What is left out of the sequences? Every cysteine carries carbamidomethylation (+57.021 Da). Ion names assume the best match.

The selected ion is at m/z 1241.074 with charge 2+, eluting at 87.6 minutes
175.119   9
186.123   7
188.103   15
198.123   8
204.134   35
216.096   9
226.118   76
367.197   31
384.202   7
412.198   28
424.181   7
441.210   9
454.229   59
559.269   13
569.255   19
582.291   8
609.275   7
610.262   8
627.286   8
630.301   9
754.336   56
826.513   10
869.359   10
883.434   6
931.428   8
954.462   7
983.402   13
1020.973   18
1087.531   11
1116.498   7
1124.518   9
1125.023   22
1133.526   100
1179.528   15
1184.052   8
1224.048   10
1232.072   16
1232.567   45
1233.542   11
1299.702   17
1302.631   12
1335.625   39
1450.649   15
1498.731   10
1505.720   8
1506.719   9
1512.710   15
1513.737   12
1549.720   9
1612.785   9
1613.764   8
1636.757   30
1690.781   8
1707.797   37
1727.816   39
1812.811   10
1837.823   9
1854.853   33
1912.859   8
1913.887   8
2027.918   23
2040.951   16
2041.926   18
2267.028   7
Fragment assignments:
  186.123 y2-H2O
  188.103 a2
  198.123 internal PQ-CO
  204.134 y2
  216.096 b2
  226.118 internal PQ
  367.197 y3
  412.198 internal PQW
  424.181 b4-NH3
  441.210 b4
  454.229 y4
  559.269 internal PQWF
  569.255 y5
  609.275 b5-H2O
  610.262 b5-NH3
  627.286 b5
  630.301 internal PQWFA
  754.336 y7
  869.359 y8
  983.402 y9
  1020.973 y18^2
  1124.518 y20-H2O^2
  1125.023 y20-NH3^2
  1133.526 y20^2
  1179.528 y11
  1184.052 y21^2
  1232.072 parent-H2O^2
  1232.567 parent-NH3^2
  1302.631 b11
  1335.625 y12
  1450.649 y13
  1498.731 b13
  1549.720 y14
  1612.785 b14
  1636.757 y15
  1690.781 y16-NH3
  1707.797 y16
  1727.816 b15
  1837.823 y17-NH3
  1854.853 y17
  2027.918 b18
  2040.951 y18
Call: NTPQWFASVDRPVNDGQDSYGK
Confidence in the match: 99%
Modified residues: none; Chemical formula: C108H157N31O37; Matched intensity: 82%; Bond coverage: 17 of 21; Protein: Isoleucine--tRNA ligase (ileS, Q5LNR7); Residues: 445-466; Stretches of unproven order: P3-Q4, P12-V13, G16-Q17, G21-K22

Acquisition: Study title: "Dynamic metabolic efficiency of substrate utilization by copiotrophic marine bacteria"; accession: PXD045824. Species listed for the study: Alteromonas macleodii and Ruegeria pomeroyi DSS-3. The sample: strain: DSS-3; material: cells; medium: glucose + acetate. The protease here was trypsin. Instrument used: Orbitrap Fusion.